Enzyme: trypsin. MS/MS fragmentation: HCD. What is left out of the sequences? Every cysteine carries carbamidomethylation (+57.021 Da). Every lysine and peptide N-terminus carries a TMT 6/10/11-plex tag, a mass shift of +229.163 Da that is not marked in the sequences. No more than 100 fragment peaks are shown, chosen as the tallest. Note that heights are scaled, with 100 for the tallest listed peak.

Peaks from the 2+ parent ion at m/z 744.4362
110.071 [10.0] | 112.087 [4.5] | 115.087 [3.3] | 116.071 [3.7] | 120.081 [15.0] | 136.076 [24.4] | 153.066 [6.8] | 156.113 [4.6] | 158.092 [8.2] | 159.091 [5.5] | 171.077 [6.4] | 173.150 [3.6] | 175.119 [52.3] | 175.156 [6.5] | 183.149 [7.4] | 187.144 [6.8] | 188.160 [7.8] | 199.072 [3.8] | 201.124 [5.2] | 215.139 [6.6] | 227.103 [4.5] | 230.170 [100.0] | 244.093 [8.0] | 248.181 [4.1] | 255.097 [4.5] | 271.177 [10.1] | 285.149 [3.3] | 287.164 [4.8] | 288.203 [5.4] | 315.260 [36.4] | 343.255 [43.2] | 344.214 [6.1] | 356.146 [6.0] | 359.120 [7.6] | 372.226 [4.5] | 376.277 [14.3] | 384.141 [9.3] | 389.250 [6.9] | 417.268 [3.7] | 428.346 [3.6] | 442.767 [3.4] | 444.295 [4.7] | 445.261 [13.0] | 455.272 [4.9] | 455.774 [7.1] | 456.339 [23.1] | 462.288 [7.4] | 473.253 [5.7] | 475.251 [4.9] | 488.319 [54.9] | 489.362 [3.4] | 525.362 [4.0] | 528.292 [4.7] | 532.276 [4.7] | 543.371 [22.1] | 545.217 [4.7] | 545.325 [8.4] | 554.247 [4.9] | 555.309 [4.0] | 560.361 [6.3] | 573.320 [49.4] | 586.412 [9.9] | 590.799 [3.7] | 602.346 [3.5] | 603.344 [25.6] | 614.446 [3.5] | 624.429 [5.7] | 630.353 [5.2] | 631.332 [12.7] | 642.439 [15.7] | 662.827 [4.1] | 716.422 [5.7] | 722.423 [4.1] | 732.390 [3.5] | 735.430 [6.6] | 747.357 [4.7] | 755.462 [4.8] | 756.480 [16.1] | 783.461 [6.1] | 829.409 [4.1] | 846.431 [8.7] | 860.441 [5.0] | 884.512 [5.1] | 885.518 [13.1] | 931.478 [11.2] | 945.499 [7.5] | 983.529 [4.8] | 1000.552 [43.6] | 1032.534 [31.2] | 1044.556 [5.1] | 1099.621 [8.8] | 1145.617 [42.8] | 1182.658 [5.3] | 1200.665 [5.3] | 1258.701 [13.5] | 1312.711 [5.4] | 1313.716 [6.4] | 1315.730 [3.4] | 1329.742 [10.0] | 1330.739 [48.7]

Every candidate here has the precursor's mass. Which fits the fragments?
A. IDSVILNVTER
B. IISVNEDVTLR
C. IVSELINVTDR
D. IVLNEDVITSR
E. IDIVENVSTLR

It's B: IISVNEDVTLR. The b and y ions that match come to 4 for A, 20 for B, 4 for C, 4 for D and 8 for E.

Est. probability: 99%
Identified fragments: 112.087 immonium R-NH3; 158.092 y1-NH3; 175.119 y1; 187.144 internal TL-CO; 201.124 internal IS; 215.139 internal TL; 230.170 intact tag; 244.093 internal NE; 271.177 y2-NH3; 288.203 y2; 315.260 a1; 343.255 b1; 359.120 internal NED; 372.226 y3-NH3; 389.250 y3; 428.346 a2; 456.339 b2; 473.253 y8++; 488.319 y4; 525.362 b3-H2O; 543.371 b3; 603.344 y5; 614.446 a4; 624.429 b4-H2O; 642.439 b4; 732.390 y6; 735.430 prec-H2O++; 756.480 b5; 829.409 y7-NH3; 846.431 y7; 885.518 b6; 945.499 y8; 983.529 b7-NH3; 1000.552 b7; 1032.534 y9; 1099.621 b8; 1145.617 y10; 1182.658 b9-H2O; 1200.665 b9